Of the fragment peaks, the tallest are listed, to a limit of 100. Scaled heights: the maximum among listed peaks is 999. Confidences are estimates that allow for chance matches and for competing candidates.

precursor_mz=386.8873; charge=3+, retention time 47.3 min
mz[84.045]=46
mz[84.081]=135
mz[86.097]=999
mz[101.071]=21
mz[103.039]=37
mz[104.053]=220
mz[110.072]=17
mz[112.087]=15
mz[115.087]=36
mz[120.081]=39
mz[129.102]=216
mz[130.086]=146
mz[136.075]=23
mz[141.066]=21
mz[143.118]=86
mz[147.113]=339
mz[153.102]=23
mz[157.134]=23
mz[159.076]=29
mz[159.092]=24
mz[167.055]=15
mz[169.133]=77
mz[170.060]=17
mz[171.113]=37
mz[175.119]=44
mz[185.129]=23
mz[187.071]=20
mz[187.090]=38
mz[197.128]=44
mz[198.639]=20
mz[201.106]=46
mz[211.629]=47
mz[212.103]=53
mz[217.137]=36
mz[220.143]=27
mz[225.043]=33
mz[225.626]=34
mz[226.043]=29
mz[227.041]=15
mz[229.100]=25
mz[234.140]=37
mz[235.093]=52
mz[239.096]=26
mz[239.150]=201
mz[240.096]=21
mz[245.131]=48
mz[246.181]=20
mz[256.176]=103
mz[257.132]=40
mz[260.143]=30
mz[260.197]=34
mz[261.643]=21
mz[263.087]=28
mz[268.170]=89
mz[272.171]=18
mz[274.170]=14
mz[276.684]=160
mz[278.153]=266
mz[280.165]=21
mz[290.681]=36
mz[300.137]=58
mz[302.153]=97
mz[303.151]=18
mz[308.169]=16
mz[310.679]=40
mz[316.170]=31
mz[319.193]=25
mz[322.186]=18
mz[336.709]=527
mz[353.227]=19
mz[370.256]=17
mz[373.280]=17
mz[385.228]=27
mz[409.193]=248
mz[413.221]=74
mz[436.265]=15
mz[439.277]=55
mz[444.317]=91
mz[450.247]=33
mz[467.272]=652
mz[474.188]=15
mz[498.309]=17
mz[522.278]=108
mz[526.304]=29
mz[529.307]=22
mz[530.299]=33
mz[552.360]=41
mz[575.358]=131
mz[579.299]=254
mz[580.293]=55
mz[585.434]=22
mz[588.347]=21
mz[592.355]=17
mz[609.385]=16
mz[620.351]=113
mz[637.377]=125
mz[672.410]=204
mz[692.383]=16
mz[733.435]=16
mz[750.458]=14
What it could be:
- VRPNLGLMMK [0.99]
Modifications: none | Formula: C50H91N15O12S2 | Monoisotopic mass: 1157.6413 Da | Intensity explained: 65% | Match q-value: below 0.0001 | From protein: Cobaltochelatase subunit CobT (Pden_2191, A1B439) | Location: 486-495 | Protein's organism: Paracoccus denitrificans | Order not shown by the fragments: none
Peak assignments: y1 at 147.113, y2 at 278.153, y3 at 409.193, y4 at 522.278, y4++ at 261.643, y5 at 579.299, y6 at 692.383, y9++ at 530.299, b2 at 256.176, b3 at 353.227, b4 at 467.272, b4++ at 234.140, b5++ at 290.681, b6 at 637.377, b6++ at 319.193, b7 at 750.458, y1-H2O at 129.102, y1-NH3 at 130.086, y2-H2O at 260.143, b2-NH3 at 239.150, b2-NH3++ at 120.081, b4-NH3 at 450.247, b4-NH3++ at 225.626, b6-NH3 at 620.351, b6-NH3++ at 310.679, b7-NH3 at 733.435, a4 at 439.277, a6 at 609.385, internal-LG-CO at 143.118, internal-LG at 171.113, internal-PN at 212.103, internal-LM-CO at 217.137, internal-MM-CO at 235.093, internal-LM at 245.131, internal-MM at 263.087, internal-GLM at 302.153, immonium K-NH3 at 84.081, immonium L/I at 86.097, immonium M at 104.053, immonium R-NH3 at 112.087
Probably co-isolated: VPMALLK (2+, m/z 386.24): b2 at 197.128, y2 at 260.197, y3 at 373.280, y4 at 444.317, y5 at 575.358, y6 at 672.410

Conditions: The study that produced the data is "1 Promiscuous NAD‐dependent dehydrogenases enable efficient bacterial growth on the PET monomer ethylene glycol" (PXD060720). Material from Paracoccus denitrificans SD1 was analysed. The sample: material: cells. Proteins were subjected to digestion with trypsin. Spectra from Orbitrap Exploris 480, fragmentation method HCD.